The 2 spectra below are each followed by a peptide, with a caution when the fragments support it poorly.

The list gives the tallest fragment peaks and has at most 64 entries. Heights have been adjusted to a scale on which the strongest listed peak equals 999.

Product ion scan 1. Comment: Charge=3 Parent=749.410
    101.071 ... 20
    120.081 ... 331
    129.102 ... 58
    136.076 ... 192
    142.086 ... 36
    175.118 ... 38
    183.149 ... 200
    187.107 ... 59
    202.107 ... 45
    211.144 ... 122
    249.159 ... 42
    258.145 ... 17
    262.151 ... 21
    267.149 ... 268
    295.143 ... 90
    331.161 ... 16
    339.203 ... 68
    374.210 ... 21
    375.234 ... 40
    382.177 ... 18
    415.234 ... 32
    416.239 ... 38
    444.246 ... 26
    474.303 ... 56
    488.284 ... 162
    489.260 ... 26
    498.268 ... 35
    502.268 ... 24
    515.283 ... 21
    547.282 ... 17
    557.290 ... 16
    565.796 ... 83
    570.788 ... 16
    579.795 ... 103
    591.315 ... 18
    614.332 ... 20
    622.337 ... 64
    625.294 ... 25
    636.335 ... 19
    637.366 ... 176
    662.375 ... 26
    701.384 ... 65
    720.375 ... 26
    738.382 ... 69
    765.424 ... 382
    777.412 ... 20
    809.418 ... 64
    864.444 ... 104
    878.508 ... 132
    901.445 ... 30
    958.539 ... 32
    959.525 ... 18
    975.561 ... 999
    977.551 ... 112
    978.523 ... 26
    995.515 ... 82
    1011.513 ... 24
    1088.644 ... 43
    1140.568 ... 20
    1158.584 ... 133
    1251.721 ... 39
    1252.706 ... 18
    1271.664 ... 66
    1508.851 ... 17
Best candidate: FFSDKIAK(cm)YIPIQYVLSR
How sure: 75%
Peak identities:
y1: 175.118
y2: 262.151
y3: 375.234
y4: 474.303
y5: 637.366
y6: 765.424
y7: 878.508
y8: 975.561
y8++: 488.284
y9: 1088.644
y12: 1508.851
b2: 295.143
b3: 382.177
b5: 625.294
b6: 738.382
b7: 809.418
b8: 995.515
b8++: 498.268
b9: 1158.584
b9++: 579.795
b10: 1271.664
b10++: 636.335
y6-H2O++: 374.210
y8-NH3: 958.539
b6-H2O: 720.375
b8-H2O++: 489.260
b9-H2O: 1140.568
b9-H2O++: 570.788
a2: 267.149
internal IP-CO: 183.149
internal IP: 211.144
internal AK(cm): 258.145
internal SDK: 331.161
internal PIQ: 339.203
internal SDKI: 444.246
internal PIQY: 502.268
Q immonium: 101.071
F immonium: 120.081
Y immonium: 136.076

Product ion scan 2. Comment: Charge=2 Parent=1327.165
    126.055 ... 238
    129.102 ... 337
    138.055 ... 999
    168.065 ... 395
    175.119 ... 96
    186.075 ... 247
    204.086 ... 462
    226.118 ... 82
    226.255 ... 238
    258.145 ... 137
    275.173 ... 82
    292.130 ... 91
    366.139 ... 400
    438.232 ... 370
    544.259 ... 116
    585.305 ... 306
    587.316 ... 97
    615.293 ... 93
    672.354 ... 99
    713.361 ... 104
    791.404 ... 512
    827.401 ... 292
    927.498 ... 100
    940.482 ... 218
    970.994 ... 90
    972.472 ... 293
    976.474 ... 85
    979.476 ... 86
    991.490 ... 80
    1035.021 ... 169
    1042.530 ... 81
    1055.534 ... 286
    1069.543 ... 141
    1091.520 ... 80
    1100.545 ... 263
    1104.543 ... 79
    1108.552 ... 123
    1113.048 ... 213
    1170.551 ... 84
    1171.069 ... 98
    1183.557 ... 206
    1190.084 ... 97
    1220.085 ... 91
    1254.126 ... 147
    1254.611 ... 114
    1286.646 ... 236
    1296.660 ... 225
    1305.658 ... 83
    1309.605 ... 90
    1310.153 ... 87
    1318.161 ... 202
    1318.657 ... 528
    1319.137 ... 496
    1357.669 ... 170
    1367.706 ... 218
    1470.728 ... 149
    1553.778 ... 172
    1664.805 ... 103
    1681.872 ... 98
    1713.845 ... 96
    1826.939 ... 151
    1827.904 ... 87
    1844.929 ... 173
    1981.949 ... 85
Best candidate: ITVDDKHYQK(cm)ALNEINQFYQK
How sure: 75%
Peak identities:
y2: 275.173
y3: 438.232
y4: 585.305
y5: 713.361
y6: 827.401
y7: 940.482
y8: 1069.543
y9: 1183.557
y10: 1296.660
y11: 1367.706
y12: 1553.778
y13: 1681.872
y14: 1844.929
y15: 1981.949
y15++: 991.490
y16++: 1055.534
y17++: 1113.048
y18++: 1170.551
y19++: 1220.085
b5: 544.259
b6: 672.354
b8: 972.472
b9: 1100.545
b10: 1286.646
b11: 1357.669
b14: 1713.845
b15: 1826.939
b16++: 970.994
b17++: 1035.021
b18++: 1108.552
b19++: 1190.084
b20++: 1254.126
y1-H2O: 129.102
y2-NH3: 258.145
y13-NH3: 1664.805
y14-NH3: 1827.904
y17-NH3++: 1104.543
b7-H2O: 791.404
parent-H2O++: 1318.161
parent-NH3++: 1318.657
internal YQ: 292.130

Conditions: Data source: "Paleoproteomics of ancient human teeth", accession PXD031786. The material is from Homo sapiens. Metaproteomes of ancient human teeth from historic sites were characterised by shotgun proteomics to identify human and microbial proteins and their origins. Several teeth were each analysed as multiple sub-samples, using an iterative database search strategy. Recorded for this sample: material: ancient tooth. The proteins were cleaved with trypsin. Run on Orbitrap Exploris 480.